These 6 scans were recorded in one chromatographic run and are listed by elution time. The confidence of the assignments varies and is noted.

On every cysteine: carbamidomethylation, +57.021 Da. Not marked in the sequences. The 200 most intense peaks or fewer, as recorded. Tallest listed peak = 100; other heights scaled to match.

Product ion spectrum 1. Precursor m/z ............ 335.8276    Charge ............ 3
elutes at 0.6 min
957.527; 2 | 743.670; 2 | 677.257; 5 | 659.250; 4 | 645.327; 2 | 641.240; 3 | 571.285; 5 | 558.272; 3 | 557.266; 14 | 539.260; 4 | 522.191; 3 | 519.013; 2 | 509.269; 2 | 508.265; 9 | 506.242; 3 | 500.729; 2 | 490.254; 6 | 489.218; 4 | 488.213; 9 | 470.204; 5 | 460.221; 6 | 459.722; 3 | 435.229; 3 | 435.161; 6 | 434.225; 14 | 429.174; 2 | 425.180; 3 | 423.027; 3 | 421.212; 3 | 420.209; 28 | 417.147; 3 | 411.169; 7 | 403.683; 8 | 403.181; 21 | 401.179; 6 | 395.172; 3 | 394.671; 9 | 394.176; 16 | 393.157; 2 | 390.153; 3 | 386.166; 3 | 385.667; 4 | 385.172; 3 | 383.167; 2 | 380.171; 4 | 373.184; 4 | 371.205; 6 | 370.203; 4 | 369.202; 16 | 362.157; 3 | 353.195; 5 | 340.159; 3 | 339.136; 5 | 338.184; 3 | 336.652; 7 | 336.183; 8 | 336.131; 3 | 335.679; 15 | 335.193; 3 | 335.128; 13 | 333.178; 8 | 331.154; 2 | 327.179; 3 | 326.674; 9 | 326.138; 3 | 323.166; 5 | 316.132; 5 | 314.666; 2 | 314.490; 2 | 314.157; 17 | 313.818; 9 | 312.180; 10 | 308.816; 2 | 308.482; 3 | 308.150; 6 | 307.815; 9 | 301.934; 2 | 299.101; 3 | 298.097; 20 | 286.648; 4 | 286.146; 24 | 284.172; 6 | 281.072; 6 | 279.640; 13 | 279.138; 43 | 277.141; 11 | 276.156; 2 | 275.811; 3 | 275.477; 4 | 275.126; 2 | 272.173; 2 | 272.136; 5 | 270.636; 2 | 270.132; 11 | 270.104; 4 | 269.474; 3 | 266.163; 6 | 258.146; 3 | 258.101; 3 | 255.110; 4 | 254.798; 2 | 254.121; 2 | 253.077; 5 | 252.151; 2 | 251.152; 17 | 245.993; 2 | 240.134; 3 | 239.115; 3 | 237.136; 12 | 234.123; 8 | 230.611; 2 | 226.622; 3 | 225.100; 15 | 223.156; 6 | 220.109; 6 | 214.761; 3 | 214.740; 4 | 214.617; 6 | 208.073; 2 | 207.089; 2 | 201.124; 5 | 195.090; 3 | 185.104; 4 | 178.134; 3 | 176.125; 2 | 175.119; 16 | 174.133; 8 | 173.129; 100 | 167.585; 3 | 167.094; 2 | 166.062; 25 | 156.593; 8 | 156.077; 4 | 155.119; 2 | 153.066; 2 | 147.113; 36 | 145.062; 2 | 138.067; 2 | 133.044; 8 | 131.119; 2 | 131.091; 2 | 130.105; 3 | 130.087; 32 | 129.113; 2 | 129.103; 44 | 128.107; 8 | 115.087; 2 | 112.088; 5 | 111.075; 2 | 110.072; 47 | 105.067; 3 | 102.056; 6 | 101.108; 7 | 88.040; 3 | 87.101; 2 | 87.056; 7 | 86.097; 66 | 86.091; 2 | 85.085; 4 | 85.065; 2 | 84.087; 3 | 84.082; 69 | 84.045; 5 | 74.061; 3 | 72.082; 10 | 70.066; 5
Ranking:
1. SICHHSHK (firm, 99%)
Neutral mass: 1004.461 Da
Fragment ions: 74.061 -> y1++, 84.082 -> imm. K-NH3, 85.085 -> imm. K-NH3 isotope, 86.097 -> imm. L/I, 87.101 -> imm. L/I isotope, 101.108 -> imm. K, 110.072 -> imm. H, 111.075 -> imm. H isotope, 129.103 -> y1-H2O, 130.087 -> y1-NH3, 130.105 -> y1-H2O isotope, 131.091 -> y1-NH3 isotope, 133.044 -> imm. C(cam), 147.113 -> y1, 173.129 -> a2, 174.133 -> a2 isotope, 201.124 -> b2, 266.163 -> y2-H2O, 284.172 -> y2, 314.157 -> y5-H2O++, 323.166 -> y5++, 353.195 -> y3-H2O, 362.157 -> internal HHS, 371.205 -> y3, 394.176 -> y6-H2O++, 394.671 -> y6-NH3++, 395.172 -> y6-NH3++ isotope, 403.181 -> y6++, 403.683 -> y6++ isotope, 435.161 -> internal CHH, 459.722 -> y7++, 490.254 -> y4-H2O, 508.265 -> y4, 509.269 -> y4 isotope, 522.191 -> internal CHHS, 645.327 -> y5

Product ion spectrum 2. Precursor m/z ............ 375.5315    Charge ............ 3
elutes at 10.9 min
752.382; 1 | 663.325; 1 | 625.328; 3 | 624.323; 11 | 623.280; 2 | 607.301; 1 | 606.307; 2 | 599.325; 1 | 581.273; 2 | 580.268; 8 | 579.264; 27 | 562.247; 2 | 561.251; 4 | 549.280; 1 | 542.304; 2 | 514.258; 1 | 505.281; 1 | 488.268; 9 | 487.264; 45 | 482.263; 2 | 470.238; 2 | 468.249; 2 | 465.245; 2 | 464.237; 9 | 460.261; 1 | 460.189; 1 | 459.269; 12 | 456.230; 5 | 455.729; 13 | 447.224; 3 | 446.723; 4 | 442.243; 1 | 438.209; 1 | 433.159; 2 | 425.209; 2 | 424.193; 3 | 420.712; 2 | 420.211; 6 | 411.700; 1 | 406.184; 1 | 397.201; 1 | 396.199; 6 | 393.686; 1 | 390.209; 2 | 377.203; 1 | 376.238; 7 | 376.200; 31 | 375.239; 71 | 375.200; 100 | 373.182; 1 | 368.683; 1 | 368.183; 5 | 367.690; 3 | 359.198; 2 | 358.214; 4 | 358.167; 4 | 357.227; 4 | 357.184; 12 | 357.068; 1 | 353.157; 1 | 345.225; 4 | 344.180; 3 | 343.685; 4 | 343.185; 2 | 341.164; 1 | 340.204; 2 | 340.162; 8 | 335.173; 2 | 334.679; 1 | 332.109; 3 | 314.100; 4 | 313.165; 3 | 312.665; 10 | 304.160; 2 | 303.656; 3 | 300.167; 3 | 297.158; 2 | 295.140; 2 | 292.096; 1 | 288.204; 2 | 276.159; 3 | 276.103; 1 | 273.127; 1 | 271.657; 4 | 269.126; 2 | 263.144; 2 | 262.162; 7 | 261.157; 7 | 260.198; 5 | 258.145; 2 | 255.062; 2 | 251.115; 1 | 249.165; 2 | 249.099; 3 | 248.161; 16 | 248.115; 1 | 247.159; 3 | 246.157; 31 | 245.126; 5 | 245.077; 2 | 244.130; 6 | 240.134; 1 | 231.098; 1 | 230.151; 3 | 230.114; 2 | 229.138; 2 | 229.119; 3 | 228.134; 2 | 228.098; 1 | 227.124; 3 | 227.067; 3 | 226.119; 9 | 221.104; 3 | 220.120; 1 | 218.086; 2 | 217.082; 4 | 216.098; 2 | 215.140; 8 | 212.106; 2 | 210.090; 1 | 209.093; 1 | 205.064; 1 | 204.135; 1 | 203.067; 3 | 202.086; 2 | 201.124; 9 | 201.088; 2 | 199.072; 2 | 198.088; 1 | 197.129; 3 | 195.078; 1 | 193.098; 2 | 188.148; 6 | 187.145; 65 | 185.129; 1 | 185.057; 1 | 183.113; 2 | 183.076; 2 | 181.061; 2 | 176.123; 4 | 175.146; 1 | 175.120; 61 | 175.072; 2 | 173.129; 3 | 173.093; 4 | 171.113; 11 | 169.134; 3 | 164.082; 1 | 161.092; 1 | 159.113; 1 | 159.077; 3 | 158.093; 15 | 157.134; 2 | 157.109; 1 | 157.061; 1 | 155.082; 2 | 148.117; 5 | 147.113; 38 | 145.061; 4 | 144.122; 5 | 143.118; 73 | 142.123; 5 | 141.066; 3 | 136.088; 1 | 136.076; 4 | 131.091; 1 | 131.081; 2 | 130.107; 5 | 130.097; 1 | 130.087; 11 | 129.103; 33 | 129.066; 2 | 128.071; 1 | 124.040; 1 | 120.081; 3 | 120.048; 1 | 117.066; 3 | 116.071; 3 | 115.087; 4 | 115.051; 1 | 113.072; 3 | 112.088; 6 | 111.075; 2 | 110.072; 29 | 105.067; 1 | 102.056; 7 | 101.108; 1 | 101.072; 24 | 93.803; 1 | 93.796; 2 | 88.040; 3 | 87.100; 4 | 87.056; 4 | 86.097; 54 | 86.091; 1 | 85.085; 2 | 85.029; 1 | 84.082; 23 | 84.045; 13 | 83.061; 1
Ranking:
1. TIASQHPNTR (firm, 99%)
Neutral mass: 1123.573 Da
Fragment ions: 84.045 -> imm. Q-NH3, 86.097 -> imm. L/I, 87.056 -> imm. N, 87.100 -> imm. L/I isotope, 101.072 -> imm. Q, 110.072 -> imm. H, 111.075 -> imm. H isotope, 112.088 -> imm. R-NH3, 157.109 -> y1-H2O, 158.093 -> y1-NH3, 175.120 -> y1, 176.123 -> y1 isotope, 187.145 -> a2, 188.148 -> a2 isotope, 197.129 -> b2-H2O, 215.140 -> b2, 303.656 -> y5-H2O++, 304.160 -> y5-H2O++ isotope, 312.665 -> y5++, 313.165 -> y5++ isotope, 353.157 -> internal SQH, 367.690 -> y6-H2O++, 368.183 -> y6-NH3++, 368.683 -> y6-NH3++ isotope, 373.182 -> y3-NH3, 390.209 -> y3, 411.700 -> y7-NH3++, 420.211 -> y7++, 420.712 -> y7++ isotope, 424.193 -> internal ASQH, 446.723 -> y8-H2O++, 447.224 -> y8-H2O++ isotope, 455.729 -> y8++, 456.230 -> y8++ isotope, 470.238 -> y4-NH3, 487.264 -> y4, 488.268 -> y4 isotope, 606.307 -> y5-H2O, 607.301 -> y5-NH3, 624.323 -> y5, 625.328 -> y5 isotope, 752.382 -> y6

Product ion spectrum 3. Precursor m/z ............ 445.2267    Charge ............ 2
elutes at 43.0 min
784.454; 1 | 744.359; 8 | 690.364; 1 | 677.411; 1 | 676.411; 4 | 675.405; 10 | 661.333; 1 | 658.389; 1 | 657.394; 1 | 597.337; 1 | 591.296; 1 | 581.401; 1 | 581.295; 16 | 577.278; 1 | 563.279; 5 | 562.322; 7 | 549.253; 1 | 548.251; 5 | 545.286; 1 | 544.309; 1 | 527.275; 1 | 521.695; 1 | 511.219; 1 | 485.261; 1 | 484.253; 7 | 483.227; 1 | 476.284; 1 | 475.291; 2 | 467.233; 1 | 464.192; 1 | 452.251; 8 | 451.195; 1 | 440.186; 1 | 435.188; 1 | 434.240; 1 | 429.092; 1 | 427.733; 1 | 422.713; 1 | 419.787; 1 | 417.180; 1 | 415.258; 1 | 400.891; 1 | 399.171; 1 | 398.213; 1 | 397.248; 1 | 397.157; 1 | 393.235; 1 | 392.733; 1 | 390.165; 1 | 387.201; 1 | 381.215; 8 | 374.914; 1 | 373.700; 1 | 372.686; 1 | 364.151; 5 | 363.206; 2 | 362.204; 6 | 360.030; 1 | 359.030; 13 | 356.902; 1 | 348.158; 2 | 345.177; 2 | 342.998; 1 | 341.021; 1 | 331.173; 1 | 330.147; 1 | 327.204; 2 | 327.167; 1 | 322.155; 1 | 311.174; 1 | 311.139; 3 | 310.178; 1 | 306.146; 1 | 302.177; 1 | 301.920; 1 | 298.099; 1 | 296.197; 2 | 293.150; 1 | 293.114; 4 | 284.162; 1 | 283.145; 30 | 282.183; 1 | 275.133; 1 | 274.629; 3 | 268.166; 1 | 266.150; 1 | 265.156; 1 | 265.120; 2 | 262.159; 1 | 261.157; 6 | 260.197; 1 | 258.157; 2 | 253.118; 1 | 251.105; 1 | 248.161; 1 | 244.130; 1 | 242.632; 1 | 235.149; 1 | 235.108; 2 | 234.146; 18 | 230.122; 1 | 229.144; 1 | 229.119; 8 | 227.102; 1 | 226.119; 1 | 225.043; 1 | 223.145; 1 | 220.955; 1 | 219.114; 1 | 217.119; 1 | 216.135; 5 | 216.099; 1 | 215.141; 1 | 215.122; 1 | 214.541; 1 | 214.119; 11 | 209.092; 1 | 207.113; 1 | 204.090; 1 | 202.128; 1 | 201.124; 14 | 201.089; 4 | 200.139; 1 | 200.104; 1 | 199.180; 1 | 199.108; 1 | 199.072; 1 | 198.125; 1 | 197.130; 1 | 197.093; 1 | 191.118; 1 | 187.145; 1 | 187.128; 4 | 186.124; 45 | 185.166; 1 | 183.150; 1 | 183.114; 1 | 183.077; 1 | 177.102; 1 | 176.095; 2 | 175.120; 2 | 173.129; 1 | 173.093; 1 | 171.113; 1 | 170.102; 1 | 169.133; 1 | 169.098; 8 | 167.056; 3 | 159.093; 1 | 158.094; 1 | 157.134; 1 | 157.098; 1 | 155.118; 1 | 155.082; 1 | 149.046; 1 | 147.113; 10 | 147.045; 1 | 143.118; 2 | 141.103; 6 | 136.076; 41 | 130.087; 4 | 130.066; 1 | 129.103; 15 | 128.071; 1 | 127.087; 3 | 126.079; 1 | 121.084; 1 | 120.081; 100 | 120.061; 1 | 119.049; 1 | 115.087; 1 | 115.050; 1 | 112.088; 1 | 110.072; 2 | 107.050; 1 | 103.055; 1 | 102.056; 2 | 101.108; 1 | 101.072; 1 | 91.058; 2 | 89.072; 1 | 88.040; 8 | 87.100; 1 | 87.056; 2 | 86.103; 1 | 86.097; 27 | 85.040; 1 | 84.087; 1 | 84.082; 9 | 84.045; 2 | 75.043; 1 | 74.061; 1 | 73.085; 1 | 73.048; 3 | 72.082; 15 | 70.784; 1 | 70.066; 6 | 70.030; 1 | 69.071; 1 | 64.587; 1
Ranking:
1. DLLPEM[+15.9949]R (fair, 65%)
2. SKEYFSK isolated at M+1 (speculative, 10%)
More than one sequence is compatible with the scan.
Neutral mass: 888.439 Da
Fragment ions for the leading candidate: 70.066 -> imm. P, 84.045 -> imm. E-H2O, 86.097 -> imm. L/I, 87.100 -> imm. L/I isotope, 88.040 -> a1, 102.056 -> imm. E, 112.088 -> imm. R-NH3, 158.094 -> y1-NH3, 175.120 -> y1, 201.124 -> a2, 202.128 -> a2 isotope, 229.119 -> b2, 230.122 -> b2 isotope, 242.632 -> y4-CH4SO++, 258.157 -> y2-CH4SO, 274.629 -> y4++, 275.133 -> y4++ isotope, 322.155 -> y2, 331.173 -> y5++, 387.201 -> y3-CH4SO, 451.195 -> y3, 484.253 -> y4-CH4SO, 485.261 -> y4-CH4SO isotope, 548.251 -> y4, 549.253 -> y4 isotope, 597.337 -> y5-CH4SO, 661.333 -> y5
Another precursor seems to contribute: FYEAFSK/2 at m/z 446.22, with 147.113 -> y1, 234.146 -> y2, 311.139 -> b2, 381.215 -> y3, 440.186 -> b3, 452.251 -> y4, 511.219 -> b4, 581.295 -> y5, 744.359 -> y6

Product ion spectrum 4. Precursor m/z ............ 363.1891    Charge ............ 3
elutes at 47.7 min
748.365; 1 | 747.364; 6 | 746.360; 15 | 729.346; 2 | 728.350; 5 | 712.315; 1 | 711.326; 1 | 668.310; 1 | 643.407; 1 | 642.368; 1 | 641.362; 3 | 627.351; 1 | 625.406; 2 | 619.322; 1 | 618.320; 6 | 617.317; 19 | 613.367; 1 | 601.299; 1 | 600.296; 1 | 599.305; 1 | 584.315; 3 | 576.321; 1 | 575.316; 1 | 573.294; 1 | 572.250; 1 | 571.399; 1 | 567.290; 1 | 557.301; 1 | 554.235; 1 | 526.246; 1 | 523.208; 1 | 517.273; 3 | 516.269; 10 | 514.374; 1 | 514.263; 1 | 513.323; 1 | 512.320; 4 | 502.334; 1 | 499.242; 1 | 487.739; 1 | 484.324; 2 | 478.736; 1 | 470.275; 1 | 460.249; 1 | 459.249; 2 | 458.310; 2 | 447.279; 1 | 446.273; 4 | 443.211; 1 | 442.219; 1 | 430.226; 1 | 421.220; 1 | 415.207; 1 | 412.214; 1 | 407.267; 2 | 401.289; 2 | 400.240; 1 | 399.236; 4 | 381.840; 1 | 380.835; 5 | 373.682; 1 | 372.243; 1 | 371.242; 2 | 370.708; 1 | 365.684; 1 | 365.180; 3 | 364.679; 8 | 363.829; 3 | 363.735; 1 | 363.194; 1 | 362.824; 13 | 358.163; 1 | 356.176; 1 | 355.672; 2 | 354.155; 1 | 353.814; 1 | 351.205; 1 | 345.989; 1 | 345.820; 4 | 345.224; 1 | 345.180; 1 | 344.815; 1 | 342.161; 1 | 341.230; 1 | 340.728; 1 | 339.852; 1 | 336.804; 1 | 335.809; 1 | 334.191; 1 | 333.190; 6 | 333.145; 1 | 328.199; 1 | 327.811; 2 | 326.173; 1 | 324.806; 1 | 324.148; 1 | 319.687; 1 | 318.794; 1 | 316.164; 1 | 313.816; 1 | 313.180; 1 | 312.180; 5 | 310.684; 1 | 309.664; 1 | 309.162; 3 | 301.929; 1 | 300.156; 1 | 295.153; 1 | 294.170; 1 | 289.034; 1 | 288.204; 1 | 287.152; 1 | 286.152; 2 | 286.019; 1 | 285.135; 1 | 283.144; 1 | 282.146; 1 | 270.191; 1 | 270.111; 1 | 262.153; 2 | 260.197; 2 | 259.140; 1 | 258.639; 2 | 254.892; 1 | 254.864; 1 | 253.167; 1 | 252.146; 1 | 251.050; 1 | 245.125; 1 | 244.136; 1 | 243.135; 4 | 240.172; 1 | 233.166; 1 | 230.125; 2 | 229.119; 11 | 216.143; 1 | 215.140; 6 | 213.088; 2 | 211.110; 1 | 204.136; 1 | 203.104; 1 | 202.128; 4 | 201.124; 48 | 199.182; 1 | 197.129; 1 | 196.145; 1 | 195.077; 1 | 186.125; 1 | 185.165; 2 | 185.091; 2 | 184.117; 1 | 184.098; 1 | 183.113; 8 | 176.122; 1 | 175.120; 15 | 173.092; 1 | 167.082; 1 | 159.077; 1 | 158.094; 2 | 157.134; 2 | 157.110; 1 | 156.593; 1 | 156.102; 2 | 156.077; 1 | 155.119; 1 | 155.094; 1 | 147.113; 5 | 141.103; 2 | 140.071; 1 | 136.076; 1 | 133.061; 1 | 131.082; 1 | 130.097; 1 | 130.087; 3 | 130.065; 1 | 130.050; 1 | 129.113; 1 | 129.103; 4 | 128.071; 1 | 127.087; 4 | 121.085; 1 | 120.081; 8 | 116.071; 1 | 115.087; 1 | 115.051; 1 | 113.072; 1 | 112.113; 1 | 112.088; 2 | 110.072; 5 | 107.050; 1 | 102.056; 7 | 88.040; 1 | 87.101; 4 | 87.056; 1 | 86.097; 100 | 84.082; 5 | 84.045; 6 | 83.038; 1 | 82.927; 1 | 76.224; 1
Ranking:
1. LDIETGFHR (firm, 99%)
Neutral mass: 1086.545 Da
Fragment ions: 84.045 -> imm. E-H2O, 86.097 -> imm. L/I, 87.101 -> imm. L/I isotope, 88.040 -> imm. D, 102.056 -> imm. E, 110.072 -> imm. H, 112.088 -> imm. R-NH3, 120.081 -> imm. F, 121.085 -> imm. F isotope, 129.113 -> imm. R, 131.082 -> internal TG-CO, 156.593 -> y2++, 157.110 -> y1-H2O, 158.094 -> y1-NH3, 159.077 -> internal TG, 175.120 -> y1, 176.122 -> y1 isotope, 201.124 -> a2, 202.128 -> a2 isotope, 211.110 -> b2-H2O, 215.140 -> internal IE-CO, 216.143 -> internal IE-CO isotope, 229.119 -> b2, 230.125 -> y3++, 243.135 -> internal IE, 244.136 -> internal IE isotope, 258.639 -> y4++, 259.140 -> y4++ isotope, 285.135 -> internal FH, 287.152 -> y7+++, 294.170 -> y2-H2O, 295.153 -> y2-NH3, 300.156 -> y5-H2O++, 309.162 -> y5++, 309.664 -> y5++ isotope, 312.180 -> y2, 313.180 -> y2 isotope, 358.163 -> internal DIE, 373.682 -> y6++, 421.220 -> y7-H2O++, 430.226 -> y7++, 442.219 -> y3-NH3, 459.249 -> y3, 460.249 -> y3 isotope, 478.736 -> y8-H2O++, 487.739 -> y8++, 499.242 -> y4-NH3, 516.269 -> y4, 517.273 -> y4 isotope, 599.305 -> y5-H2O, 600.296 -> y5-NH3, 601.299 -> y5-NH3 isotope, 617.317 -> y5, 618.320 -> y5 isotope, 619.322 -> y5 2nd isotope, 728.350 -> y6-H2O, 746.360 -> y6, 747.364 -> y6 isotope, 748.365 -> y6 2nd isotope
Another precursor seems to contribute: LRAENVFLK/3 at m/z 363.89, with 147.113 -> y1, 260.197 -> y2, 270.191 -> b2, 341.230 -> b3, 407.267 -> y3, 470.275 -> b4, 584.315 -> b5

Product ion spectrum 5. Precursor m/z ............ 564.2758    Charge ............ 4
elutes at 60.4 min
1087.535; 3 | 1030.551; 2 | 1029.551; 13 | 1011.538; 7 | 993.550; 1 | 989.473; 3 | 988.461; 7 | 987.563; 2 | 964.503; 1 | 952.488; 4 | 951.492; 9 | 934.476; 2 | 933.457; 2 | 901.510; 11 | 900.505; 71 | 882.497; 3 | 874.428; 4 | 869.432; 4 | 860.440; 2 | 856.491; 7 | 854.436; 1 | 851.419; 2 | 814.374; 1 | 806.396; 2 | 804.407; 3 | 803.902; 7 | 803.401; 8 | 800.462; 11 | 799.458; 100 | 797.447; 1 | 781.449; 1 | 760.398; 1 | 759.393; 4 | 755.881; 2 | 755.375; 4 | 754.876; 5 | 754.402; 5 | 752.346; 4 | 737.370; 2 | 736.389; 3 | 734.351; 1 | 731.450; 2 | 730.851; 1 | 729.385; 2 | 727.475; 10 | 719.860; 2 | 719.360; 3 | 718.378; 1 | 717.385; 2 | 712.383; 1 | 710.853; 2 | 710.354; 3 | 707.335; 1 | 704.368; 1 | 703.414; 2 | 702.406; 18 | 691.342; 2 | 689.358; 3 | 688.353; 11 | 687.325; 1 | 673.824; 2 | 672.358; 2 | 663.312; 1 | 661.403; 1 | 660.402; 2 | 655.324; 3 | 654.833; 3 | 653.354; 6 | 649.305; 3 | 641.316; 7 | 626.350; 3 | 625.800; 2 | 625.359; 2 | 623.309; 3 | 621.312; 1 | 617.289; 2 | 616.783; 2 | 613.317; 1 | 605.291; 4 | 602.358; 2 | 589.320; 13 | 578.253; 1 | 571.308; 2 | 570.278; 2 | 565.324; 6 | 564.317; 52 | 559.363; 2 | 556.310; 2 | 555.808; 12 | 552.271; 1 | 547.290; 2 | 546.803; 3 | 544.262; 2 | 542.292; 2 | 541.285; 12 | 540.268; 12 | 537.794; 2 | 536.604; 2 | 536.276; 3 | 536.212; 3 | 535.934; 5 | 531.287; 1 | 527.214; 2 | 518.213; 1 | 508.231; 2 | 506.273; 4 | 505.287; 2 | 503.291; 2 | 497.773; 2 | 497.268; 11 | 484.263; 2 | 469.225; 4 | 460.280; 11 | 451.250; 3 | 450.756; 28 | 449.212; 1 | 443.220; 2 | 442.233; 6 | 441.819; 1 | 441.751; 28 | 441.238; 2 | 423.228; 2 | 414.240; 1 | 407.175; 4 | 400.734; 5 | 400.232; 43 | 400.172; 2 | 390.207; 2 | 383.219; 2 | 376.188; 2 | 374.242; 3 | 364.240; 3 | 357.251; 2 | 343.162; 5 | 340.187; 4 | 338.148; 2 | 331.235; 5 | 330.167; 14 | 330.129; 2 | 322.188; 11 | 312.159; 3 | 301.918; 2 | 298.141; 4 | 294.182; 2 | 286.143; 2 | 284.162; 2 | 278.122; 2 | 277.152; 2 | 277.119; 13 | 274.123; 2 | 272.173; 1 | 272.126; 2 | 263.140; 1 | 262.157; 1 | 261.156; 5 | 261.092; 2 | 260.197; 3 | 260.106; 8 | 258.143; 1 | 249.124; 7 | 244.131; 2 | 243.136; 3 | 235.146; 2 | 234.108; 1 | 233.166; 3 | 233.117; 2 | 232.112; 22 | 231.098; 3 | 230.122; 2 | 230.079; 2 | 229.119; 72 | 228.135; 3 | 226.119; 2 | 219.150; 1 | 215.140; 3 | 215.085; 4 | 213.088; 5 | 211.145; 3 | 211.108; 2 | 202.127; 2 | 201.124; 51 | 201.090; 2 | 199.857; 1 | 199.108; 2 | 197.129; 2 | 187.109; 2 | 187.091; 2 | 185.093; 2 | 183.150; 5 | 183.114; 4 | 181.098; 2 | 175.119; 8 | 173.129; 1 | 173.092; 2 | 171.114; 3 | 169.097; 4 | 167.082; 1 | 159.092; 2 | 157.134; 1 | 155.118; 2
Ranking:
1. CVFELPAENDKPHDVEINK (good, 90%)
Neutral mass: 2253.074 Da
Fragment ions: 232.112 -> a2, 233.117 -> a2 isotope, 243.136 -> y4-H2O++, 244.131 -> y2-NH3, 260.106 -> b2, 261.156 -> y2, 262.157 -> y2 isotope, 374.242 -> y3, 407.175 -> b3, 503.291 -> y4, 518.213 -> b4-H2O, 531.287 -> y9-H2O++, 535.934 -> y14+++, 536.212 -> b4, 602.358 -> y5, 621.312 -> a5, 649.305 -> b5, 654.833 -> y11++, 710.354 -> y12-H2O++, 710.853 -> y12-H2O++ isotope, 717.385 -> y6, 719.360 -> y12++, 719.860 -> y12++ isotope, 754.876 -> y13++, 755.375 -> y13++ isotope, 755.881 -> y13++ 2nd isotope, 803.401 -> y14++, 803.902 -> y14++ isotope, 804.407 -> y14++ 2nd isotope, 851.419 -> y15-NH3++, 854.436 -> y7, 934.476 -> y8-NH3, 951.492 -> y8, 952.488 -> y8 isotope, 988.461 -> b17-H2O++
Another precursor seems to contribute: VETPLEEAIK/2 at m/z 564.81, with 229.119 -> b2, 260.197 -> y2, 330.167 -> b3, 331.235 -> y3, 460.280 -> y4, 589.320 -> y5, 702.406 -> y6, 799.458 -> y7, 869.432 -> b8, 900.505 -> y8, 1029.551 -> y9

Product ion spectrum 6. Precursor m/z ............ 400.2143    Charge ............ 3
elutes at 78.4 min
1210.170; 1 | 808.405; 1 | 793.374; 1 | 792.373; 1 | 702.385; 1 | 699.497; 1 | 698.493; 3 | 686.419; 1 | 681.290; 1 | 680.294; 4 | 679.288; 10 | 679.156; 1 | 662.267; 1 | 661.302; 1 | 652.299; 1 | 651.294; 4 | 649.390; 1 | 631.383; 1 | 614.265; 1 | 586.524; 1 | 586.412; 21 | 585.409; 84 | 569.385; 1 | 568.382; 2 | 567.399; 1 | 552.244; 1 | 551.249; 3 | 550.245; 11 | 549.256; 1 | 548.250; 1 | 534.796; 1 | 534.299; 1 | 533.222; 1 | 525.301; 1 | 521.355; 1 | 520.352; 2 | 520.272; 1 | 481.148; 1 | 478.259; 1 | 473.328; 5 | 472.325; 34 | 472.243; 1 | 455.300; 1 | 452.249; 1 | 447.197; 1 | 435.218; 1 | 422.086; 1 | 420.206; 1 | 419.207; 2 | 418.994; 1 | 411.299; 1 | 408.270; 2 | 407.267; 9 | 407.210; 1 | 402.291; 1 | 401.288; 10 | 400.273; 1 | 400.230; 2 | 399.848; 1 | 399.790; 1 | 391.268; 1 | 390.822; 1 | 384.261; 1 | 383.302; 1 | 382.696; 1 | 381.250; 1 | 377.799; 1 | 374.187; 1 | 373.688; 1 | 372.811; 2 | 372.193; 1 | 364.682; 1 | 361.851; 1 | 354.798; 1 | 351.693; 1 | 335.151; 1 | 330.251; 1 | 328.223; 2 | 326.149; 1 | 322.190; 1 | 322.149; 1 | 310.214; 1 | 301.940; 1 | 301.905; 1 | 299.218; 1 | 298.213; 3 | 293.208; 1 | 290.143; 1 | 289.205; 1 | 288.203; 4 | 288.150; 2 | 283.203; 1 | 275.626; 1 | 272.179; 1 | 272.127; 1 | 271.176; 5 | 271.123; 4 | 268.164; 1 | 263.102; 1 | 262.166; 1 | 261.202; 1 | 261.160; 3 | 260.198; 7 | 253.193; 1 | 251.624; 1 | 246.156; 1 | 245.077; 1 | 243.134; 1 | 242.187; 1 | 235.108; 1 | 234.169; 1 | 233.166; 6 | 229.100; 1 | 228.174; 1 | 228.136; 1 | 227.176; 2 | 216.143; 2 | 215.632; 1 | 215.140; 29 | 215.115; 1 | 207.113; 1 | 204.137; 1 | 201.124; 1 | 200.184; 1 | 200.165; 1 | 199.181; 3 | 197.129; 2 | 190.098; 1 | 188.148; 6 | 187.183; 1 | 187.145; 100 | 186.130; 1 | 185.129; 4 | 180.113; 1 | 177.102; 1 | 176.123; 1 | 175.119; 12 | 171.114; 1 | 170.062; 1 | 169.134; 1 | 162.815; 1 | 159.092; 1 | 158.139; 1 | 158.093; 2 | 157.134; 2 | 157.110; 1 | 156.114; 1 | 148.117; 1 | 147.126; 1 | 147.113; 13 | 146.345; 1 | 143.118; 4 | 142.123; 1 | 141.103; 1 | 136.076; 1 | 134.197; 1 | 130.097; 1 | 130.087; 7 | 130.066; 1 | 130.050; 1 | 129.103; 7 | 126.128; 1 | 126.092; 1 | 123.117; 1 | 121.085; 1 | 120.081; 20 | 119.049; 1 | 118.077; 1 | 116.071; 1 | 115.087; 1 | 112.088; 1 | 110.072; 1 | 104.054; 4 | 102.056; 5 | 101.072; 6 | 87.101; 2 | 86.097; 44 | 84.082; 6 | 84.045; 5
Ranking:
1. MRFDEIFLK (firm, 99%)
Neutral mass: 1197.621 Da
Fragment ions: 84.045 -> imm. E-H2O, 84.082 -> imm. K-NH3, 86.097 -> imm. L/I, 87.101 -> imm. L/I isotope, 102.056 -> imm. E, 104.054 -> imm. M, 112.088 -> imm. R-NH3, 120.081 -> imm. F, 121.085 -> imm. F isotope, 129.103 -> y1-H2O, 130.087 -> y1-NH3, 147.113 -> y1, 148.117 -> y1 isotope, 204.137 -> y3++, 242.187 -> y2-H2O, 260.198 -> y2, 261.202 -> y2 isotope, 271.123 -> b2-NH3, 272.127 -> b2-NH3 isotope, 275.626 -> b4++, 288.150 -> b2, 407.267 -> y3, 408.270 -> y3 isotope, 419.207 -> internal RFD, 420.206 -> internal RFD isotope, 435.218 -> b3, 520.352 -> y4, 521.355 -> y4 isotope, 533.222 -> b4-NH3, 534.299 -> y8++, 534.796 -> y8++ isotope, 548.250 -> internal RFDE, 549.256 -> internal RFDE isotope, 550.245 -> b4, 551.249 -> b4 isotope, 631.383 -> y5-H2O, 649.390 -> y5, 651.294 -> a5, 652.299 -> a5 isotope, 662.267 -> b5-NH3, 679.288 -> b5, 680.294 -> b5 isotope, 792.373 -> b6, 793.374 -> b6 isotope

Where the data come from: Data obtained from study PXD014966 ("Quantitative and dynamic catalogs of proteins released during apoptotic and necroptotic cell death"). organism=Homo sapiens. Digestion was done with trypsin. Fragmentation by HCD.